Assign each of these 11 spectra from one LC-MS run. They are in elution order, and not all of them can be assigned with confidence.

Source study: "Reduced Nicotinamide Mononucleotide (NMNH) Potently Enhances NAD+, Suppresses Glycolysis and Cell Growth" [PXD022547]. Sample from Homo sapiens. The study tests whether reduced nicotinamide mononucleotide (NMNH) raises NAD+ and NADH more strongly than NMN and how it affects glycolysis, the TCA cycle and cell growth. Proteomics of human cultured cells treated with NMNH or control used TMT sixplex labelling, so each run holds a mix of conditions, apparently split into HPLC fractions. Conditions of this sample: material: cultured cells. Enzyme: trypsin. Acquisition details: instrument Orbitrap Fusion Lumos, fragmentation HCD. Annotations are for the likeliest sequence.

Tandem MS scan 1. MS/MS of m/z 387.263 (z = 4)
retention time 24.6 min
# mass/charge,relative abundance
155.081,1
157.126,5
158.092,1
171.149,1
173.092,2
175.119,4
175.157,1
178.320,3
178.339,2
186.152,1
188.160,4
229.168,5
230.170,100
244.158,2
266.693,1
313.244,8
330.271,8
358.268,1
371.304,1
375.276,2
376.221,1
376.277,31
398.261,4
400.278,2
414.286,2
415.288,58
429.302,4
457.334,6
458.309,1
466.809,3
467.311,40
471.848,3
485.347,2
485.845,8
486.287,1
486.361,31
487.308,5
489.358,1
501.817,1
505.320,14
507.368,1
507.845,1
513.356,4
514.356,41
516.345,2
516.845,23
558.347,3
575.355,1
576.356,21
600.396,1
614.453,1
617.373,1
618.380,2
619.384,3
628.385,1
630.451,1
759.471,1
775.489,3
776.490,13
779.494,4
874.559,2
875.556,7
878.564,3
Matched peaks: {"376.277": "y1 +K[TMT6plex]", "505.320": "y2 +E", "576.356": "y3 +A", "467.311": "y4^2 +K[TMT6plex]", "516.845": "y5^2 +V", "415.288": "b2 +K[TMT6plex]G", "514.356": "b3 +V", "485.845": "b5^2 +VK[TMT6plex]", "358.268": "y1-H2O", "487.308": "y2-H2O", "244.158": "y2-H2O^2", "558.347": "y3-H2O", "458.309": "y4-H2O^2", "507.845": "y5-H2O^2", "398.261": "b2-NH3", "330.271": "a1", "486.361": "a3", "429.302": "internal-K[TMT6plex]A", "457.334": "internal-VK[TMT6plex]", "230.170": "whole tag"}
Best match: K[TMT6plex]GVVK[TMT6plex]AEK[TMT6plex] [good]
Formula: C62[13C]12H131N14[15N]3O17
Calculated mass: 1545.0222 Da

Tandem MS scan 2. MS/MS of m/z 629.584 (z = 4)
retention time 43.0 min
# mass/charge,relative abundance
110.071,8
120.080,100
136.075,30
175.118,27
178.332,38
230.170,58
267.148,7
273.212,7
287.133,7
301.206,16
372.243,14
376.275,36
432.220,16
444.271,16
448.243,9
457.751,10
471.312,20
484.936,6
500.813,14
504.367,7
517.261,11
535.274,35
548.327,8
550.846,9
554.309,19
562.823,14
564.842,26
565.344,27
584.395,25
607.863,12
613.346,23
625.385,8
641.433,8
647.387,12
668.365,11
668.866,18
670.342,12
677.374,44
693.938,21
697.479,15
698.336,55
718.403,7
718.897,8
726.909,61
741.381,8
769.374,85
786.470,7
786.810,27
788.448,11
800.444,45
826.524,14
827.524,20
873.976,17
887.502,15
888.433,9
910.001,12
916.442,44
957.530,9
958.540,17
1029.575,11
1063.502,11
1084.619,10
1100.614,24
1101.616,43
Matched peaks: none
Best match: no reliable match

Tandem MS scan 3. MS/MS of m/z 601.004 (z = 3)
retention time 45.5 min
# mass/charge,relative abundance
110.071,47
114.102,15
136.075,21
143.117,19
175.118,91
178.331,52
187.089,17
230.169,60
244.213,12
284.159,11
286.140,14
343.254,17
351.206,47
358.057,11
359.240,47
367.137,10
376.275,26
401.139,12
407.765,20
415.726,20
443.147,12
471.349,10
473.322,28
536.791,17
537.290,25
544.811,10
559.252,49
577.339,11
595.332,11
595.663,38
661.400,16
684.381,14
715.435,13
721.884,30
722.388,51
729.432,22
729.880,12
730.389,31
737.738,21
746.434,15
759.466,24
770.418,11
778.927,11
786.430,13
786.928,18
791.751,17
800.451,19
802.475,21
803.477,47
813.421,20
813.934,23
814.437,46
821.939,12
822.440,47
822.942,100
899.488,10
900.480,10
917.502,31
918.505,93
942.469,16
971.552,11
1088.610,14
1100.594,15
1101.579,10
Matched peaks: {"175.118": "y1 +R", "359.240": "y3 +IA", "351.206": "y6^2 +ARD", "415.726": "y7^2 +E", "536.791": "y9^2 +LE", "471.349": "b2 +LK[TMT6plex]", "729.432": "b4 +EE", "971.552": "b6 +LE", "1100.594": "b7 +E", "721.884": "b10^2 +ARD", "813.934": "b12^2 +IA", "684.381": "y6-NH3", "813.421": "y7-NH3", "942.469": "y8-NH3", "595.332": "precursor-NH3^3", "230.169": "whole tag", "722.388": "b10^2 M+1", "814.437": "b12^2 M+1"}
Best match: LK[TMT6plex]EELEEARDIAR [firm]
Formula: C74[13C]4H134N21[15N]O26
Calculated mass: 1799.9944 Da
Species: Homo sapiens

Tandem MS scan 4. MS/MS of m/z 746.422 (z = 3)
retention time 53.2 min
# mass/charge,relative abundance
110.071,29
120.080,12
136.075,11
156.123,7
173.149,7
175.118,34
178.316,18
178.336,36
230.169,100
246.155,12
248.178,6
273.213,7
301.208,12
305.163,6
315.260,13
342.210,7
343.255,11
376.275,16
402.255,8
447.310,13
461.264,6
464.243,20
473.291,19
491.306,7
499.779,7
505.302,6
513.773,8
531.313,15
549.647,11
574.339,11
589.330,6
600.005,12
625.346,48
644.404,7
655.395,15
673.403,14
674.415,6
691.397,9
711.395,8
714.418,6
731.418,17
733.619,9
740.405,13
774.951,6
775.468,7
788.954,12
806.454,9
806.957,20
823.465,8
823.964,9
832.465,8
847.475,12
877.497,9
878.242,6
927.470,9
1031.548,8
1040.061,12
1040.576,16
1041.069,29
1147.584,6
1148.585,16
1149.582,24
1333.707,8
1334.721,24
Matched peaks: {"175.118": "y1 +R", "625.346": "y5", "655.395": "y9^2", "301.208": "b1 +[TMT6plex]-A", "402.255": "b2 +T", "473.291": "b3 +A", "574.339": "b4 +T", "711.395": "b5 +H", "927.470": "b7 +TD", "464.243": "b7^2", "513.773": "b8^2 +V", "806.454": "b11^2 +LK[TMT6plex]D", "305.163": "y2-NH3", "273.213": "a1", "740.405": "precursor-NH3^3", "110.071": "imm H", "120.080": "imm F", "230.169": "whole tag", "806.957": "b11^2 M+1"}
Best match: [TMT6plex]-ATATHTDVLK[TMT6plex]DGFVFR isolated at M+1 [firm]
Formula: C96[13C]8H164N24[15N]2O28
Calculated mass: 2235.2417 Da
Species: Homo sapiens

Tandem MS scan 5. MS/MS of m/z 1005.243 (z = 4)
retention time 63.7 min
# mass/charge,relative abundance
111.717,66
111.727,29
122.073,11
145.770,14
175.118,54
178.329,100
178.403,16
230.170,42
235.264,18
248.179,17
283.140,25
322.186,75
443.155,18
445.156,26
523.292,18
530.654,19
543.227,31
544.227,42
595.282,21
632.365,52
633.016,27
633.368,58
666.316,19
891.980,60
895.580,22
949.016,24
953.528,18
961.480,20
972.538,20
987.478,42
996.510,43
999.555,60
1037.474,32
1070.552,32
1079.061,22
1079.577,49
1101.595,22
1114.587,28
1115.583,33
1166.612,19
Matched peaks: {"175.118": "y1 +R", "322.186": "y2 +F", "595.282": "y5 +SAD", "666.316": "y6 +A", "1037.474": "y9 +GQW", "891.980": "b12^2", "1079.061": "b16^2", "1114.587": "b17^2 +A", "1070.552": "b16-NH3^2", "283.140": "internal-PGQ", "230.170": "whole tag"}
Best match: [TMT6plex]-K[TMT6plex]DRWEEAGPPSALSSSAPGQGPEADGQWASADFR isolated at M+2 [tentative]; [TMT6plex]-K[TMT6plex]DRWEEAGPPSALSSSAPGQ[Deamidated]GPEADGQWASADFR isolated at M+1 [speculative]

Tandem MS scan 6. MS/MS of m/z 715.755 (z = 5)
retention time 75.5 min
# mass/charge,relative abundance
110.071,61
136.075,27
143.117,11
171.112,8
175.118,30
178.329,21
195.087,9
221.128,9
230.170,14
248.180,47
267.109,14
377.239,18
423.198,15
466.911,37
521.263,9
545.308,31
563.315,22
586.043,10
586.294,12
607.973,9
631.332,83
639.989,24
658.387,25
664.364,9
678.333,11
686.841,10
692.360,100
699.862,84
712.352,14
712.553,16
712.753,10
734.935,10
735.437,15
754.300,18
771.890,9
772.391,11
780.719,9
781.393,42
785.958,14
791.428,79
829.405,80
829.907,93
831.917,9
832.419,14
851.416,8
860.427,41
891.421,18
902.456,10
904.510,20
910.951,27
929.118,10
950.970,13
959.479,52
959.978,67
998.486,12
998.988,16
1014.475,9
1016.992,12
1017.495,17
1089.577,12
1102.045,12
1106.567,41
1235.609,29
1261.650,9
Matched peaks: {"771.890": "y11^2", "902.456": "y13^2 +NF", "959.978": "y14^2 +D", "791.428": "b5", "904.510": "b6 +I", "950.970": "y14-H2O^2", "136.075": "imm Y", "772.391": "y11^2 M+1"}
Best match: [TMT6plex]-MTLSEIYQWIC[Carbamidomethyl]DNFPYYREAGSGWK[TMT6plex] isolated at M+2 [tentative]

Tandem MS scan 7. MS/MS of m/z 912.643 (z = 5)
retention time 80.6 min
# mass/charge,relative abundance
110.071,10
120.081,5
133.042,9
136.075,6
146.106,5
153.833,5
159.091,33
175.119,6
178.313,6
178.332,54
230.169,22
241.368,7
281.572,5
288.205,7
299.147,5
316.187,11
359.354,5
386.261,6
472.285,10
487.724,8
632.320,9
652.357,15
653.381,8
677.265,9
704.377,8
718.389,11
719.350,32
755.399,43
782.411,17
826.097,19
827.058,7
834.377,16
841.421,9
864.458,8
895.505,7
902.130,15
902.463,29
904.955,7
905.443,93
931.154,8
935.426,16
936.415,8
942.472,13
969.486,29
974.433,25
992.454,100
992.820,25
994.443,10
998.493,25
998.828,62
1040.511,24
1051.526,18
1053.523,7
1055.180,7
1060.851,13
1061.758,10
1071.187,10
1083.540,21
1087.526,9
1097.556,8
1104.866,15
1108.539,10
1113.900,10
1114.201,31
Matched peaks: {"316.187": "y3 +PSL", "472.285": "y4 +R", "632.320": "y5 +C[Carbamidomethyl]", "719.350": "y6 +S", "834.377": "y7 +D", "935.426": "y8 +T", "992.454": "y9 +G", "782.411": "b10^2", "905.443": "b12^2 +MD", "755.399": "b14^3 +PK[TMT6plex]", "826.097": "b16^3 +PD", "902.130": "b18^3 +LD", "931.154": "b19^3 +S", "969.486": "b20^3 +D", "998.493": "b21^3 +S", "974.433": "y9-H2O", "487.724": "y9-H2O^2", "1087.526": "y10-H2O", "895.505": "internal-PK[TMT6plex]PDLD", "133.042": "imm C(cam)", "159.091": "imm W", "230.169": "whole tag", "902.463": "b18^3 M+1", "998.828": "b21^3 M+1"}
Best match: [TMT6plex]-GTQTAK[TMT6plex]EEMEMDPK[TMT6plex]PDLDSDSWC[Carbamidomethyl]LLGTDSC[Carbamidomethyl]RPSL isolated at M+2 [good]
Formula: C183[13C]12H313N46[15N]3O67S4
Calculated mass: 4556.1788 Da
Species: Homo sapiens

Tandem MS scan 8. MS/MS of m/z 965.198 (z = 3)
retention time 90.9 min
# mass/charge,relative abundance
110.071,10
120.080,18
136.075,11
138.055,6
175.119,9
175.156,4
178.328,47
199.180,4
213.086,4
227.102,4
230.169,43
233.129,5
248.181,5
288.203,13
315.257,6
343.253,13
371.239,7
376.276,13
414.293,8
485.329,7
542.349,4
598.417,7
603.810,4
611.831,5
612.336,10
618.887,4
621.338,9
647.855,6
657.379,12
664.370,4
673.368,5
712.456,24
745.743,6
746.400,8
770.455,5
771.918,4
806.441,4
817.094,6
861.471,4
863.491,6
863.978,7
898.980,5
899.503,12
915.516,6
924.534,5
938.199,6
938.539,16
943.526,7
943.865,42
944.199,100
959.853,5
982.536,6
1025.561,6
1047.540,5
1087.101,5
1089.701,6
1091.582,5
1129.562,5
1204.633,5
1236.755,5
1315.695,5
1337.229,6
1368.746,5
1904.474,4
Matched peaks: {"376.276": "y1 +K[TMT6plex]", "1089.701": "y5", "1236.755": "y6 +F", "618.887": "y6^2", "343.253": "b1 +[TMT6plex]-I", "414.293": "b2 +A", "542.349": "b3 +Q", "657.379": "b4 +D", "770.455": "b5 +L", "899.503": "b6 +E", "915.516": "y11-NH3^2", "982.536": "b7-CH4SO", "315.257": "a1", "943.526": "precursor-CH4SO^3", "120.080": "imm F", "136.075": "imm Y", "230.169": "whole tag", "943.865": "precursor-CH4SO^3 M+1", "944.199": "precursor-CH4SO^3 M+2"}
Best match: [TMT6plex]-IAQDLEM[Oxidation]YGINYFEIK[TMT6plex]NK[TMT6plex] isolated at M+1 [firm]
Formula: C124[13C]12H213N26[15N]3O37S
Calculated mass: 2891.5712 Da
Species: Homo sapiens

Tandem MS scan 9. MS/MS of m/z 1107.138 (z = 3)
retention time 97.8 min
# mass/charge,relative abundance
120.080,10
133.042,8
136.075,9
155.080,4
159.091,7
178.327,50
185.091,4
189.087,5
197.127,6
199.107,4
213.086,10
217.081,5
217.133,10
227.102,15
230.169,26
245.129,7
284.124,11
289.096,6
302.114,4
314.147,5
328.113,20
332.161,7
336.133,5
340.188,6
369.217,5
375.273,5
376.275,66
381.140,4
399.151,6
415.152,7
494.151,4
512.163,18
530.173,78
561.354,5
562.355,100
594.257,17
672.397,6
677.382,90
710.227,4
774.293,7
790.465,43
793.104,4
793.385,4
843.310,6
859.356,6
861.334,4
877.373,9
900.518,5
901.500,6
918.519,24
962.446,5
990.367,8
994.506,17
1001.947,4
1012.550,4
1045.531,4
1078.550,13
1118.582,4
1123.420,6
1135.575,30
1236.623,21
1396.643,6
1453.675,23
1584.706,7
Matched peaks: {"376.275": "y1 +K[TMT6plex]", "562.355": "y2 +W", "677.382": "y3 +D", "790.465": "y4 +I", "918.519": "y5 +Q", "1078.550": "y6 +C[Carbamidomethyl]", "1135.575": "y7 +G", "1236.623": "y8 +T", "1396.643": "y9 +C[Carbamidomethyl]", "1453.675": "y10 +G", "1584.706": "y11 +M", "962.446": "y14^2 +PEI", "217.081": "b2 +SE", "990.367": "b9", "900.518": "y5-H2O", "901.500": "y5-NH3", "189.087": "a2", "155.080": "internal-GP", "185.091": "internal-PD-CO", "199.107": "internal-EP-CO", "213.086": "internal-PD", "217.133": "internal-PF-CO", "227.102": "internal-EP", "245.129": "internal-PF", "284.124": "internal-GPE", "289.096": "internal-C[Carbamidomethyl]Q", "302.114": "internal-DW", "314.147": "internal-PFS-H2O", "328.113": "internal-PDD", "332.161": "internal-PFS", "340.188": "internal-PEI", "399.151": "internal-DGPE", "530.173": "internal-PDDSD", "594.257": "internal-PFSFD", "120.080": "imm F", "133.042": "imm C(cam)", "159.091": "imm W", "230.169": "whole tag"}
Best match: SEPDDSDPFSFDGPEIMGC[Carbamidomethyl]TGC[Carbamidomethyl]QIDWK[TMT6plex] [firm]
Formula: C139[13C]4H208N33[15N]O51S3
Calculated mass: 3318.3994 Da
Species: Homo sapiens

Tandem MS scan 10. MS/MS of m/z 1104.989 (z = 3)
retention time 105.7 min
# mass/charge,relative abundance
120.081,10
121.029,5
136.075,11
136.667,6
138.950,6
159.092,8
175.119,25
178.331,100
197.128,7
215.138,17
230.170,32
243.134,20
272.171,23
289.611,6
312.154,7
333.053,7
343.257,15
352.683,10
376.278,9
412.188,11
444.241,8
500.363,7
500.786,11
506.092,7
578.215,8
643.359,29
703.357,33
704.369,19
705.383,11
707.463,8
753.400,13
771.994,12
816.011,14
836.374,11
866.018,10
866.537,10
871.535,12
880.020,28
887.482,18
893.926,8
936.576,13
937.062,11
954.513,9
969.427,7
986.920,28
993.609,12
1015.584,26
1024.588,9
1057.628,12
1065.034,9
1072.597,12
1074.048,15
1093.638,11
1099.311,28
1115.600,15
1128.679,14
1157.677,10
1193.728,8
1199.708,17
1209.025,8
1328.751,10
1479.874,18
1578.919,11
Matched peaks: {"175.119": "y1 +R", "500.363": "y4 +VII", "1015.584": "y9", "1128.679": "y10 +I", "1199.708": "y11 +A", "1328.751": "y12 +E", "243.134": "b2 +EL", "707.463": "b8^2", "771.994": "b9^2 +E", "880.020": "b11^2 +SE", "936.576": "b12^2 +I", "1057.628": "b14^2 +LE", "215.138": "a2", "1099.311": "precursor-NH3^3", "120.081": "imm F", "230.170": "whole tag"}
Best match: ELLPVK[TMT6plex]K[TMT6plex]FESEILEAISQNSVVIIR [good]
Formula: C146[13C]8H260N34[15N]2O43
Calculated mass: 3311.9474 Da
Species: Homo sapiens

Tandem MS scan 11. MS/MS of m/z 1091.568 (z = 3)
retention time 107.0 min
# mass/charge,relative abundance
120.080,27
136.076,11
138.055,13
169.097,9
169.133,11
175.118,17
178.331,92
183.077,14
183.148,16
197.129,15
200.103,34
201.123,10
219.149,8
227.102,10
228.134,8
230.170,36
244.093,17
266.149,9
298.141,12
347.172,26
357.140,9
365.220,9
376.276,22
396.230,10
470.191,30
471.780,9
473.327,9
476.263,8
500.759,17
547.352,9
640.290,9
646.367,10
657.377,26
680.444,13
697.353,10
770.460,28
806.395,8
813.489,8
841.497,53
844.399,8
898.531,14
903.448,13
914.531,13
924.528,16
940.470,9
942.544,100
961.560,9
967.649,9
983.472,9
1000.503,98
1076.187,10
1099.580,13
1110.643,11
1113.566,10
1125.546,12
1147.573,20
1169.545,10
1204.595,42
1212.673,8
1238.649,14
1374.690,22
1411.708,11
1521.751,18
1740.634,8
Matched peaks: {"175.118": "y1 +R", "476.263": "y4 +GPF", "646.367": "y6 +LG", "806.395": "y7 +C[Carbamidomethyl]", "903.448": "y8 +P", "1000.503": "y9 +P", "500.759": "y9^2", "1147.573": "y10 +F", "1204.595": "y11 +G", "1374.690": "y13 +GL", "1521.751": "y14 +F", "657.377": "b4", "770.460": "b5 +L", "841.497": "b6 +A", "942.544": "b7 +T", "1110.643": "b9 +PA", "1411.708": "b12 +EGD", "983.472": "y9-NH3", "924.528": "b7-H2O", "169.097": "internal-PA", "228.134": "internal-GAV", "298.141": "internal-PAE", "470.191": "internal-PAEGD", "120.080": "imm F", "230.170": "whole tag"}
Best match: [TMT6plex]-QEGILATPAEGDIGAVFGLGFPPC[Carbamidomethyl]LGGPFR [firm]
Formula: C147[13C]4H231N36[15N]O42S
Calculated mass: 3271.6903 Da
Species: Homo sapiens